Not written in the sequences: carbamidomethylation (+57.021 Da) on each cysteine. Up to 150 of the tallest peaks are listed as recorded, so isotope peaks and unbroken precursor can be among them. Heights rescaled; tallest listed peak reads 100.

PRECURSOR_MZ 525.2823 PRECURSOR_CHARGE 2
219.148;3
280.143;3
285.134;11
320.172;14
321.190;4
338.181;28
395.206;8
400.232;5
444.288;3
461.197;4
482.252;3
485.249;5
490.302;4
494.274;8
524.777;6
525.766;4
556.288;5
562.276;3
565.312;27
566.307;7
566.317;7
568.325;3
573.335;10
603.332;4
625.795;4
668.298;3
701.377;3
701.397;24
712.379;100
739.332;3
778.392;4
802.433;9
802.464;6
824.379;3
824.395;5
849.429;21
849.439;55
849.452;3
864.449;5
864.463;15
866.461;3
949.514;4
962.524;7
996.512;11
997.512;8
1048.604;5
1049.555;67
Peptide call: SLHFAVGYR
Estimated probability: 0.99
PTMs: none; Chemical formula: C49H72N14O12; Intensity explained: 63%; Bonds covered: 7 of 8; Observed mass: 1048.550 Da; Termini: one end was not made by the enzyme
Fragment annotation: 712.379 (b7) | 1049.555 (parent) | 849.439 (y7) | 338.181 (b3) | 565.312 (y5) | 320.172 (b3-H2O) | 285.134 (internal-HF) | 395.206 (y3) | 494.274 (y4) | 566.317 (y5 isotope) | 962.524 (y8) | 556.288 (b5) | 485.249 (b4)

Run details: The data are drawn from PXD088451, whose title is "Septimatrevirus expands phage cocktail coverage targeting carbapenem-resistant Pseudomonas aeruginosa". The enzyme used for digestion was trypsin. Instrument: timsTOF HT.